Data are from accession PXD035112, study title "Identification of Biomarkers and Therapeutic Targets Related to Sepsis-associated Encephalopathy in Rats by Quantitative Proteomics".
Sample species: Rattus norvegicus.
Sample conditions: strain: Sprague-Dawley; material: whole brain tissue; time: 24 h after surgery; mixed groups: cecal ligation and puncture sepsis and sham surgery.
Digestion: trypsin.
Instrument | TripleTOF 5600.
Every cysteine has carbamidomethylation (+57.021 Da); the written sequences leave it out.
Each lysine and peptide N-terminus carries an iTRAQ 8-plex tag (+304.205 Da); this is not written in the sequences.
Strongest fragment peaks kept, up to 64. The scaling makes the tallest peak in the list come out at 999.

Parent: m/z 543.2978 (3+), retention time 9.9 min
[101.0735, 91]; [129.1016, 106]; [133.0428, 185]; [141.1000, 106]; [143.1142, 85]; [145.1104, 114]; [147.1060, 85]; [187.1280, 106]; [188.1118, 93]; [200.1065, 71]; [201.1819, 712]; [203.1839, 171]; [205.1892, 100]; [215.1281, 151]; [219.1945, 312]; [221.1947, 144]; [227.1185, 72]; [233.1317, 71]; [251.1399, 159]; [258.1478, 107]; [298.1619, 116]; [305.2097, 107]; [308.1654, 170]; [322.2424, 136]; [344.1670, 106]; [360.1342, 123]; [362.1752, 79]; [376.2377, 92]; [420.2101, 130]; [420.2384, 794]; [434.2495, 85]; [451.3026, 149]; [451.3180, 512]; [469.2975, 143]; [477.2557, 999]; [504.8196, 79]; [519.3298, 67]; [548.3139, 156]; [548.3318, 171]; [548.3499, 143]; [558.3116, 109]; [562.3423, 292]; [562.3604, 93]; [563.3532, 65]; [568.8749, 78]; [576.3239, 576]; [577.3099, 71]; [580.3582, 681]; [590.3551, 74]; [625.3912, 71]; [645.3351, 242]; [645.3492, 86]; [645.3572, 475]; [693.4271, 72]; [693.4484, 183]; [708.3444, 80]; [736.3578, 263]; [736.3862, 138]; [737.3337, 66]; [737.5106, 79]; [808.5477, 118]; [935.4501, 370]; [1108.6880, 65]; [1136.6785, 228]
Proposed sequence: DGVCAQIEK [very high, 99%]
PTMs: only the fixed ones; Molecular formula: C55[13C]14H118N18[15N]2O22S; Monoisotopic mass: 1626.8861 Da; Precursor error: -8.9 ppm; Matched intensity: 45%; Bond coverage: 7 of 8; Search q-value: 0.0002; Order not shown by the fragments: A5-Q6
Fragment matches: 451.3180: y(1)+; 580.3582: y(2)+; 693.4484: y(3)+; 420.2384: b(1)+; 477.2557: b(2)+; 576.3239: b(3)+; 736.3578: b(4)+; 935.4501: b(6)+; 562.3423: y(2)-H2O+; 558.3116: b(3)-H2O+; 548.3318: a(3)+; 360.1342: internal-CAQ; 133.0428: immonium C(cam); 305.2097: cleaved tag